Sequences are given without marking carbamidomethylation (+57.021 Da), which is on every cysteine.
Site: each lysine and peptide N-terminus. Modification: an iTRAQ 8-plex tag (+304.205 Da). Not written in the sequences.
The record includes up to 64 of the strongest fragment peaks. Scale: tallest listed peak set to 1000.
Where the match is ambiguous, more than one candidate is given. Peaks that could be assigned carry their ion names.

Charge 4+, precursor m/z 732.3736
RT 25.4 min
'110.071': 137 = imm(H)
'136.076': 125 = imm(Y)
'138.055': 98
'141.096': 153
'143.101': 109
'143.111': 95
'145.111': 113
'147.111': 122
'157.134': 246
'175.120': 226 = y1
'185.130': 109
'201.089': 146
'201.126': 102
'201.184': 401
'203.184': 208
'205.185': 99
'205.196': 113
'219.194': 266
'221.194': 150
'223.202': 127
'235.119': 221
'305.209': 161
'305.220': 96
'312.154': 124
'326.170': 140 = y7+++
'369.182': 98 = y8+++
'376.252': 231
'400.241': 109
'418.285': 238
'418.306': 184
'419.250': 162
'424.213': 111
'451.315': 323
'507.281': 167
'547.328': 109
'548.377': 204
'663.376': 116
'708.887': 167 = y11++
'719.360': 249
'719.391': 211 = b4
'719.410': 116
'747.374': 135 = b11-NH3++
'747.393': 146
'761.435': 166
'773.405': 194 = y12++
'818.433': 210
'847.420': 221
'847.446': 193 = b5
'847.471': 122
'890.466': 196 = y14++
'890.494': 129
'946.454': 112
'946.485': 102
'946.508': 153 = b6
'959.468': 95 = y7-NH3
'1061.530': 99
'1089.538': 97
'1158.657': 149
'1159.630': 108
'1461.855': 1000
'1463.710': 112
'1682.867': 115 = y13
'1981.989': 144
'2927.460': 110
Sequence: LEGDQVNSPHEVLVEYQERPQR
Posterior probability: 90%
PTMs: only the fixed ones
Elemental formula: C119[13C]7H200N37[15N]O42
Monoisotopic mass: 2925.4888 Da
Share of listed intensity explained: 20%
Cleavages seen: 10 of 21
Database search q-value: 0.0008
Protein: Uridine phosphorylase 1 (UPP1, A0ABI7XSI2)
Position in protein: 315-336
Order not fixed by the main ion series: L1-D4, N7-S8, V12-V14, Y16-Q21

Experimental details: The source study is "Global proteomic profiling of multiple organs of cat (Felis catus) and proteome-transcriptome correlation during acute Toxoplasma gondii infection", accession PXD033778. Species of origin: Felis catus. The protein sample was treated with trypsin for digestion. Spectra from TripleTOF 5600.